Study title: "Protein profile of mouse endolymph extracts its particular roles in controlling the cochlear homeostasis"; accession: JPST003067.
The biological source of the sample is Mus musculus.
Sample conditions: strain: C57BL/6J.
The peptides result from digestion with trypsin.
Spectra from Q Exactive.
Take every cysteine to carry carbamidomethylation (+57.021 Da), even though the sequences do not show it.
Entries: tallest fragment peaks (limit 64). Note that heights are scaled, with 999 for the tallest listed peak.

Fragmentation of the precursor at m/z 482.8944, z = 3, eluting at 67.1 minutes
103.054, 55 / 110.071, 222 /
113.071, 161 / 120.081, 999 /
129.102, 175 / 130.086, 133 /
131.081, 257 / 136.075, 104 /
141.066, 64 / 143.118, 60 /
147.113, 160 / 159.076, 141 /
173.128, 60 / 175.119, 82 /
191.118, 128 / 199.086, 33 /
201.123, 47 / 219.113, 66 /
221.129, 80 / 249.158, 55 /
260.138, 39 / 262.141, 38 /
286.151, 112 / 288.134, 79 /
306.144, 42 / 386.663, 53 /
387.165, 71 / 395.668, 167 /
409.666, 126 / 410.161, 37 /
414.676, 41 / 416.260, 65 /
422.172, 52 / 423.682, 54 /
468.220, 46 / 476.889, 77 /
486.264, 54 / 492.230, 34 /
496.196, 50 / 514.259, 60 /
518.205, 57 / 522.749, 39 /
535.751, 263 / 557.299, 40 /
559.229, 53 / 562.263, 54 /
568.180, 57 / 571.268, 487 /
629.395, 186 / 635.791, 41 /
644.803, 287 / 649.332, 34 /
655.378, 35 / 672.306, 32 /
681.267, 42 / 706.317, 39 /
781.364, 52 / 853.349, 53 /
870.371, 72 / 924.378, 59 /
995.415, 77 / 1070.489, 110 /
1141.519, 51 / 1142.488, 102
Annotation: 147.113: y1 +K; 262.141: y2 +D; 422.172: y3 +C; 559.229: y4 +H; 672.306: y5 +L; 870.371: y7 +S[Dehydrated]E; 492.230: y8++ +L; 1070.489: y9 +S; 535.751: y9++; 1141.519: y10 +A; 571.268: y10++; 644.803: y11++ +F; 159.076: b2 +GT; 306.144: b3 +F; 129.102: y1-H2O; 130.086: y1-NH3; 853.349: y7-NH3; 562.263: y10-H2O++; 635.791: y11-H2O++; 141.066: b2-H2O; 288.134: b3-H2O; 131.081: a2; 476.889: parent-H2O+++; 173.128: internal SL-CO; 191.118: internal FA-CO; 201.123: internal SL; 219.113: internal FA; 110.071: H immonium; 120.081: F immonium
Proposed peptides:
1. GTFASLS[Dehydrated]ELHCDK, 0.55
2. GTFASLSE[Dehydrated]LHCDK, 0.30
The site of the modification is ambiguous.
Neutral mass: 1445.661 Da